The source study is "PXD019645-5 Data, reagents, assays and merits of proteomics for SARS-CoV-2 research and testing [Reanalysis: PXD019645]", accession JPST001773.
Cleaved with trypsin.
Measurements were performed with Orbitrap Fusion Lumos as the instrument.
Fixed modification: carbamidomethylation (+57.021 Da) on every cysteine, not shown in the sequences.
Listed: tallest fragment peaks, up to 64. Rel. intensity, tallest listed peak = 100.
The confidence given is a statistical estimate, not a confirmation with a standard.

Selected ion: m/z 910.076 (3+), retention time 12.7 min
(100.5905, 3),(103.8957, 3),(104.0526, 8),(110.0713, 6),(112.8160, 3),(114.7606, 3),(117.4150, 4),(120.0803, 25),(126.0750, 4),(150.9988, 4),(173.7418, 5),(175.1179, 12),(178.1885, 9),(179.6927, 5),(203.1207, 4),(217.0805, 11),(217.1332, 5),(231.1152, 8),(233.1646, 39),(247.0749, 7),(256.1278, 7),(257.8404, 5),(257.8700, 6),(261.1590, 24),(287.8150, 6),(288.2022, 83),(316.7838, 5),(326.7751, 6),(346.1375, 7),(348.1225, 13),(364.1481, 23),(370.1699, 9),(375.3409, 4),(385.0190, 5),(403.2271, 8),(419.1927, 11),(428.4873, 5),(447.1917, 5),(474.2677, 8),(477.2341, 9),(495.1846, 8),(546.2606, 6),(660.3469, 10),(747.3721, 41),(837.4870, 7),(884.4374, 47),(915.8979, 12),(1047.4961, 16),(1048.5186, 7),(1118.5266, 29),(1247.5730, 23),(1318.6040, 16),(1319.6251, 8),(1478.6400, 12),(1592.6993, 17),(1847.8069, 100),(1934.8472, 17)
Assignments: 175.1179 (y1 +R); 288.2022 (y2 +L); 403.2271 (y3 +D); 474.2677 (y4 +A); 660.3469 (y5 +W); 747.3721 (y6 +S); 884.4374 (y7 +H); 1047.4961 (y8 +Y); 1118.5266 (y9 +A); 1247.5730 (y10 +E); 1318.6040 (y11 +A); 1478.6400 (y12 +C); 1592.6993 (y13 +N); 1847.8069 (y16 +PGT); 1934.8472 (y17 +S); 261.1590 (b2 +IF); 477.2341 (b4 +TD); 915.8979 (y16-NH3^2+); 233.1646 (a2); 203.1207 (internal-MV-CO); 217.0805 (internal-TD); 231.1152 (internal-MV); 247.0749 (internal-DM); 256.1278 (internal-PGT); 346.1375 (internal-FTD-H2O); 348.1225 (internal-TDM); 364.1481 (internal-FTD); 370.1699 (internal-PGTN); 447.1917 (internal-TDMV); 104.0526 (immonium M); 110.0713 (immonium H); 120.0803 (immonium F)
Possible sequences:
* IFTDMVSSPGTNCAEAYHSWADLR (prob. 99%)
Mods: only the fixed ones
Molecular formula: C118H174N32O39S2
Calculated mass: 2727.2057 Da
Explained intensity: 83%
Bond coverage: 17 of 23
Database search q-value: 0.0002
Precursor neutral mass: 2727.206 Da
Residues whose order the peaks leave open: I1-F2, T3-D4, M5-S7, P9-T11